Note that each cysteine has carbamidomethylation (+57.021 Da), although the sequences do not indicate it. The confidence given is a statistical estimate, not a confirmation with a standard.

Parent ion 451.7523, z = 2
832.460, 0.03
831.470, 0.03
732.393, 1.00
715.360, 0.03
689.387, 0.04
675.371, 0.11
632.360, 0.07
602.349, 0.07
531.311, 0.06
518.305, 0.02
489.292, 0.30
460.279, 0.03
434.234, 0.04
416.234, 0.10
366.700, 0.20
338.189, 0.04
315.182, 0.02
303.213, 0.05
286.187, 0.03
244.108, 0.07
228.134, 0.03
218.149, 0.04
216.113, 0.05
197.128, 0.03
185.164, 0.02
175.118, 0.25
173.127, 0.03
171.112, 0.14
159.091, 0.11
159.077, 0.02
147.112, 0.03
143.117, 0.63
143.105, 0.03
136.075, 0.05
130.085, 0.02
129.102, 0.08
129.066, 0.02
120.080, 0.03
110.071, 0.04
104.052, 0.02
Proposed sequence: AVGWWKR [99%]
Modifications: none
Explained intensity: 78%
Cleavages seen: 6 of 6
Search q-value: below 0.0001
Taxon: Homo sapiens
Neutral mass: 901.490 Da
Assigned peaks: 175.118 [y1], 303.213 [y2], 489.292 [y3], 675.371 [y4], 338.189 [y4²⁺], 732.393 [y5], 366.700 [y5²⁺], 416.234 [y6²⁺], 171.112 [b2], 228.134 [b3], 286.187 [y2-NH3], 715.360 [y5-NH3], 143.117 [a2], 216.113 [GW-CO internal], 244.108 [GW internal], 315.182 [WK internal], 159.091 [immonium W]

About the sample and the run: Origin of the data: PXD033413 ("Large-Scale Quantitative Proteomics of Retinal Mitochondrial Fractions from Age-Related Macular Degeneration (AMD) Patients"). Taxon: Homo sapiens. Sample conditions: material: retinal pigment epithelium, organelle-enriched fraction; clinical group: no AMD (Minnesota Grading System stage 1). The protease here was trypsin. Instrument of acquisition: Orbitrap Fusion Lumos.